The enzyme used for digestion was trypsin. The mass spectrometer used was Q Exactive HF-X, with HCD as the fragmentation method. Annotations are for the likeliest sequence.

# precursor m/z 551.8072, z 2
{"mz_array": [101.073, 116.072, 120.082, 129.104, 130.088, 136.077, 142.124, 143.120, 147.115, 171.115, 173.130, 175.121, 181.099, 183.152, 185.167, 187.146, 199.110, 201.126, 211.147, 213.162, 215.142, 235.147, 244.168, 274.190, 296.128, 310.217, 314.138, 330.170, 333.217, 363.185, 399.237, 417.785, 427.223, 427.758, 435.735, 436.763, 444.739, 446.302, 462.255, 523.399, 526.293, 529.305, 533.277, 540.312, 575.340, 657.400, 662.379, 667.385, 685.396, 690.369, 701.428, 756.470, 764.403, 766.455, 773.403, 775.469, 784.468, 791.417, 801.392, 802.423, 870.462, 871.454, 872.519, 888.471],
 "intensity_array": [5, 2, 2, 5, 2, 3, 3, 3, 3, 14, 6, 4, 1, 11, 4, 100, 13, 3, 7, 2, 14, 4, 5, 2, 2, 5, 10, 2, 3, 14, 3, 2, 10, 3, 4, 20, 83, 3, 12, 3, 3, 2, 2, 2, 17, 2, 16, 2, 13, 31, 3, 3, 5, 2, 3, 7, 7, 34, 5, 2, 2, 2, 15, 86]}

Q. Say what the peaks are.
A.
int(PT-CO) 171.115
y_1 175.121
int(PT-H2O) 181.099
int(IP-CO) 183.152
int(LV-CO) 185.167
a_2 187.146
int(PT) 199.110
int(IP) 211.147
int(LV) 213.162
b_2 215.142
int(PTD-H2O) 296.128
int(PTD) 314.138
int(TDL) 330.170
y_3 363.185
int(IPTD) 427.223
y_8-H2O 2+ 435.735
y_8 2+ 444.739
y_4 462.255
int(PTDLV) 526.293
y_5 575.340
y_6 690.369
y_7-H2O 773.403
y_7 791.417
y_8-H2O 870.462
y_8 888.471

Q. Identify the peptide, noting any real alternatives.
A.
* TIPTDLVGMR, near certain, 99%

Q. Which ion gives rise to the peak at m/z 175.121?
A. m/z 175.121 = y_1; the last residue (R), charge 1+.

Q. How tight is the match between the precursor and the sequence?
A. Calculation gives m/z 551.7999, hence an error of +13.2 ppm.